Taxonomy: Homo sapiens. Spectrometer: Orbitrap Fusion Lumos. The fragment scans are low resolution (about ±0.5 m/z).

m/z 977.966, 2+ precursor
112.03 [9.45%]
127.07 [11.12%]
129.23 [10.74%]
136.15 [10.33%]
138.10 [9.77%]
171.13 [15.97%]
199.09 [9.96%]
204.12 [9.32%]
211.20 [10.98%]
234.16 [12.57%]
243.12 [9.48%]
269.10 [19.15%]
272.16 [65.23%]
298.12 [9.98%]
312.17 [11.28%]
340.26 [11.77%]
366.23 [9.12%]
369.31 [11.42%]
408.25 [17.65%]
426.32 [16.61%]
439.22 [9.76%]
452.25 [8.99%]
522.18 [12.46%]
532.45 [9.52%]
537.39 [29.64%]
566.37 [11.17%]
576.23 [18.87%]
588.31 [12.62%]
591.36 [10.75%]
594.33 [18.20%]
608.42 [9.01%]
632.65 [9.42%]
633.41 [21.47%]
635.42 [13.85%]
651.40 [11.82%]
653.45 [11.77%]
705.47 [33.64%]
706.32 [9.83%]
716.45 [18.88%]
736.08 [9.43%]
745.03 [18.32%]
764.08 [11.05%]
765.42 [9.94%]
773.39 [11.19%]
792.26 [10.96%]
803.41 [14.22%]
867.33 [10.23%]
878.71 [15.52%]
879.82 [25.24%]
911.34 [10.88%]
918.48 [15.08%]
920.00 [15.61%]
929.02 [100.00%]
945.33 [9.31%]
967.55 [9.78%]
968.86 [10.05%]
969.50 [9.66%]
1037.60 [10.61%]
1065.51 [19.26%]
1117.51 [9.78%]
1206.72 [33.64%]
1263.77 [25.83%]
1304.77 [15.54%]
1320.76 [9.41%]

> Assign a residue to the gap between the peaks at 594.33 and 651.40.
Gap: 57.07 | Match: glycine (G) | Residue mass: 57.02

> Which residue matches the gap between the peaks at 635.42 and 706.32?
The spacing comes out at 70.90. That corresponds to alanine (A), residue mass 71.04.

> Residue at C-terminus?
R = arginine.

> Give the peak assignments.
- 272.16: y2 +PR
- 439.22: y3 +S[Phospho]
- 635.42: y5 +PV
- 706.32: y6 +A
- 803.41: y7 +P
- 765.42: y15^2+
- 199.09: b2 +TP
- 312.17: b3 +L
- 369.31: b4 +G
- 426.32: b5 +G
- 594.33: b7 +PA
- 651.40: b8 +G
- 1065.51: b12
- 1320.76: b15 +SPA
- 537.39: y5-H3PO4
- 608.42: y6-H3PO4
- 705.47: y7-H3PO4
- 1206.72: y12-H3PO4
- 745.03: y16-H3PO4^2+
- 773.39: y17-H3PO4^2+
- 408.25: b5-H2O
- 633.41: b8-H2O
- 171.13: a2
- 566.37: a7
- 929.02: precursor-H3PO4^2+
- 968.86: precursor-H2O^2+

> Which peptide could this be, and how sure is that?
{"TPLGGPAGPETSSPAPVS[Phospho]PR": "almost certain"}

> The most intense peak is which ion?
The peak at m/z 929.02 comes from precursor-H3PO4^2+, that is, the whole peptide after loss of phosphoric acid.

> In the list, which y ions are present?
y2, y3, y5, y6, y7 and y15.

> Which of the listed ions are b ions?
b2, b3, b4, b5, b7, b8, b12 and b15.